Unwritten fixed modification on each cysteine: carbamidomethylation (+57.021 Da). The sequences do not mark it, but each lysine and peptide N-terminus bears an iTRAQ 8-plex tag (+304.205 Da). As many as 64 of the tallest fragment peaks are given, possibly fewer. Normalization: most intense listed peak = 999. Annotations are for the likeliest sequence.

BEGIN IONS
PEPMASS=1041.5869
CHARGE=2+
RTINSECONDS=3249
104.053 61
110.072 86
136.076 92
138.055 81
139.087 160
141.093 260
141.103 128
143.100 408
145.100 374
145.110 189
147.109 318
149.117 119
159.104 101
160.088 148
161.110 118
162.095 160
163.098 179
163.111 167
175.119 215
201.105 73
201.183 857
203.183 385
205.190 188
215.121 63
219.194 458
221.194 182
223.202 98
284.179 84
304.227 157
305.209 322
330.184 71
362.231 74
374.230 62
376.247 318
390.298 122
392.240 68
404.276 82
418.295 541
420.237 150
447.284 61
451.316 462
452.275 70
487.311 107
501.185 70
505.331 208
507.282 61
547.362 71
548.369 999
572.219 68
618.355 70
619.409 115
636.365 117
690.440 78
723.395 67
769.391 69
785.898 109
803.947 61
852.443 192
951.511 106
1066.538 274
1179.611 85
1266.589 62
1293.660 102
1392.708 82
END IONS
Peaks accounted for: 451.32 (y1) | 548.37 (y2) | 619.41 (y3) | 690.44 (y4) | 418.30 (b1) | 505.33 (b2) | 636.37 (b3) | 723.40 (b4) | 852.44 (b5) | 951.51 (b6) | 1066.54 (b7) | 1179.61 (b8) | 1293.66 (b9) | 1392.71 (b10) | 487.31 (b2-H2O) | 618.36 (b3-H2O) | 390.30 (a1) | 104.05 (immonium M) | 305.21 (tag ion)
Rank 1: ISMSEVDLNVAAPK
Confidence: near certain, 99%
Formula: C77[13C]14H156N22[15N]2O28S; Error: -2.9 ppm; Source protein: Neuroblast differentiation-associated protein AHNAK (AHNAK, Q09666); Order not fixed by the main ion series: none

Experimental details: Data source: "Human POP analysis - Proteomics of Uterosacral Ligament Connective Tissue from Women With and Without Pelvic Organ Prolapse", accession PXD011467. The sample material stems from Homo sapiens. Sample details: material: uterosacral ligament connective tissue. For digestion, trypsin was used. Spectra were acquired on Q Exactive.